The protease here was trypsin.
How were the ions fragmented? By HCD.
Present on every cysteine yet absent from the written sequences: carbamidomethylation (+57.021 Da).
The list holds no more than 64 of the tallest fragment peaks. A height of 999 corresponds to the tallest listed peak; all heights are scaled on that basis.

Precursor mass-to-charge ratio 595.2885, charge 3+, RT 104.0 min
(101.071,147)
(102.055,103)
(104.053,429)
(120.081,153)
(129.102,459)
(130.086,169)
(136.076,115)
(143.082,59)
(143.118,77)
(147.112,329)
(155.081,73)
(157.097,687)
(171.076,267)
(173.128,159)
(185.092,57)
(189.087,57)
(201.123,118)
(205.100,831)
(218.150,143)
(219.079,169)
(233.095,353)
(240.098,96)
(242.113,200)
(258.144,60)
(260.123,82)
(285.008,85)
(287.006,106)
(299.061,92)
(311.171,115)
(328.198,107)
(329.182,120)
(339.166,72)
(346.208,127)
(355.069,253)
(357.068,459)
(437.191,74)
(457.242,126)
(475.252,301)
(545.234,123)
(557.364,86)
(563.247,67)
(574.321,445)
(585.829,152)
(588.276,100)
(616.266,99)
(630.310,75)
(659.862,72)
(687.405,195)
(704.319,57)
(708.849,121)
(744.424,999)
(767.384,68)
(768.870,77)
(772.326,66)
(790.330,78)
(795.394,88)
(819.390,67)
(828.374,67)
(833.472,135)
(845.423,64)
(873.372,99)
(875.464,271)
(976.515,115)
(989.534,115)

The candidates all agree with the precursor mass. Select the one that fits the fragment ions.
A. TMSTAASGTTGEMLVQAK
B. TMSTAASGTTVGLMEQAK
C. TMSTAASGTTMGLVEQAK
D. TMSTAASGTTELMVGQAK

C. b and y ions with a match: 7 for A, 8 for B, 11 for C and 7 for D.

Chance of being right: 99%
Identified fragments: y1+ at 147.11, y2+ at 218.15, y3+ at 346.21, y4+ at 475.25, y5+ at 574.32, y6+ at 687.41, y7+ at 744.42, y8+ at 875.46, y9+ at 976.52, b2+ at 233.10, b6+ at 563.25, y1-H2O+ at 129.10, y1-NH3+ at 130.09, y2-NH3+ at 201.12, y3-H2O+ at 328.20, y3-NH3+ at 329.18, y4-H2O+ at 457.24, y16-H2O++ at 767.38, b6-H2O+ at 545.23, a2+ at 205.10, int(AA) at 143.08, int(ST-H2O) at 171.08, int(ST) at 189.09, int(MS) at 219.08, int(STA-H2O) at 242.11, int(STA) at 260.12, imm(Q) at 101.07, imm(E) at 102.06, imm(M) at 104.05